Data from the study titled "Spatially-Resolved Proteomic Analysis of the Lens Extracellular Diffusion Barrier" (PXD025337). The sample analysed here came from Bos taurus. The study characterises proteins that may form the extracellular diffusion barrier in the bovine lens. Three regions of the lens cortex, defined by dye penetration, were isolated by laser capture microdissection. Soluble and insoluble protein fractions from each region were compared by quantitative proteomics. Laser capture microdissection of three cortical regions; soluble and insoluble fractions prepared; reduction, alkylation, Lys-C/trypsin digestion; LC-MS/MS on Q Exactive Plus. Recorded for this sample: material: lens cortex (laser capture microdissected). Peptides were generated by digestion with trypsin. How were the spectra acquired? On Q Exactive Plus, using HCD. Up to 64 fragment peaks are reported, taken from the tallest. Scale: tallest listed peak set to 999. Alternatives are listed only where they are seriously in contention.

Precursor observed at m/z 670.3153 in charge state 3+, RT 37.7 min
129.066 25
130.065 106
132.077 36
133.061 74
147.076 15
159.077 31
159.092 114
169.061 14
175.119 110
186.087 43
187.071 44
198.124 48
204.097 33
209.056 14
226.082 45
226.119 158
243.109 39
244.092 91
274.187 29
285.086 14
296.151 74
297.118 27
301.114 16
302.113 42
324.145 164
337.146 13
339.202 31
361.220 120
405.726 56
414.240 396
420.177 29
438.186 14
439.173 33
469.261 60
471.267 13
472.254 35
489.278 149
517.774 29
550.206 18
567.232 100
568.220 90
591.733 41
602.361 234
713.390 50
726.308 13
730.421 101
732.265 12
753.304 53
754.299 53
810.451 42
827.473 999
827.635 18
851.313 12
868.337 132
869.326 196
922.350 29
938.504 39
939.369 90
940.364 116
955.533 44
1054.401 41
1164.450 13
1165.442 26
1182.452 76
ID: HWN(deam)EWDANQPQLQSVR - 55%; HWNEWDAN(deam)QPQLQSVR - 30%; something unlisted - 15%
Protein match: Beta-crystallin B3 (CRYBB3, P19141)
Protein positions: 180-195
Organism: Bos taurus
Observed mass: 2007.924 Da
Annotation for the first candidate: 159.077: internal DA-CO; 159.092: W immonium; 175.119: y1; 186.087: internal AN; 187.071: internal DA; 198.124: internal QP-CO; 226.119: internal QP; 243.109: internal NQ; 274.187: y2; 296.151: a2; 301.114: internal DAN; 302.113: internal WN(deam); 324.145: b2; 339.202: internal PQL; 361.220: y3; 405.726: y7-NH3^2; 414.240: y7^2; 439.173: b3; 469.261: y8-H2O^2; 471.267: y4-H2O; 472.254: y4-NH3; 489.278: y4; 550.206: b4-H2O; 568.220: b4; 591.733: b9^2; 602.361: y5; 713.390: y6-NH3; 730.421: y6; 754.299: b5; 810.451: y7-NH3; 827.473: y7; 851.313: b6-H2O; 869.326: b6; 922.350: b7-H2O; 938.504: y8-NH3; 940.364: b7; 955.533: y8; 1054.401: b8; 1164.450: b9-H2O; 1165.442: b9-NH3; 1182.452: b9